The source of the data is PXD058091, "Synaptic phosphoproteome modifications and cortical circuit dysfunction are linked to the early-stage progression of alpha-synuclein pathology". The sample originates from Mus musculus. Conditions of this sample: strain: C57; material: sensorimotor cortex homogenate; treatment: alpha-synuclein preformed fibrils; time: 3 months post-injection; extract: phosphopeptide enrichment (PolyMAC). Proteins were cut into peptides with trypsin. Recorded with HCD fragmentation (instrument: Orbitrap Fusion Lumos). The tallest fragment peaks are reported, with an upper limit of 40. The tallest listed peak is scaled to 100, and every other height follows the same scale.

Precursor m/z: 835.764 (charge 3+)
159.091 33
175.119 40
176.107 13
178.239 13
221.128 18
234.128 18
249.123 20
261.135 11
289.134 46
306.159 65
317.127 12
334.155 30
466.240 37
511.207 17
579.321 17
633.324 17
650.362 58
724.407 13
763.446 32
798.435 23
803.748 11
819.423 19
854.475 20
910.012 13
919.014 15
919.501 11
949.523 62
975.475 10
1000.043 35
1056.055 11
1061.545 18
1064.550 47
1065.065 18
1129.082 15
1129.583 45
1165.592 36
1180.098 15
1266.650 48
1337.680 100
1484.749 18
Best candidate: FTEEYQLFEELGKGAFSVVRR, probability 90%
Modified residues: none | Chemical formula: C115H173N29O34 | Precursor neutral mass: 2504.270 Da | Residues whose order the peaks leave open: F1-T2, Y5-Q6, L7-F8, E9-A15, F16-R20
Peaks accounted for:
159.091 33 unassigned
175.119 40 y1
176.107 13 unassigned
178.239 13 unassigned
221.128 18 a2
234.128 18 unassigned
249.123 20 b2
261.135 11 unassigned
289.134 46 unassigned
306.159 65 unassigned
317.127 12 unassigned
334.155 30 unassigned
466.240 37 unassigned
511.207 17 unassigned
579.321 17 unassigned
633.324 17 unassigned
650.362 58 unassigned
724.407 13 y13^2
763.446 32 y6
798.435 23 unassigned
803.748 11 unassigned
819.423 19 unassigned
854.475 20 y15^2
910.012 13 y16-17^2
919.014 15 unassigned
919.501 11 unassigned
949.523 62 unassigned
975.475 10 unassigned
1000.043 35 y17^2
1056.055 11 y18-17^2
1061.545 18 unassigned
1064.550 47 y18^2
1065.065 18 unassigned
1129.082 15 y19^2
1129.583 45 unassigned
1165.592 36 unassigned
1180.098 15 unassigned
1266.650 48 unassigned
1337.680 100 unassigned
1484.749 18 unassigned
Probable co-eluting peptide: WFATTDWIAIYQR, 2+, precursor 835.92. Ions: b2 (334.155) | y3 (466.240) | y4 (579.321) | y5 (650.362) | y7 (949.523) | y9 (1165.592) | y10 (1266.650) | y11 (1337.680) | y12 (1484.749)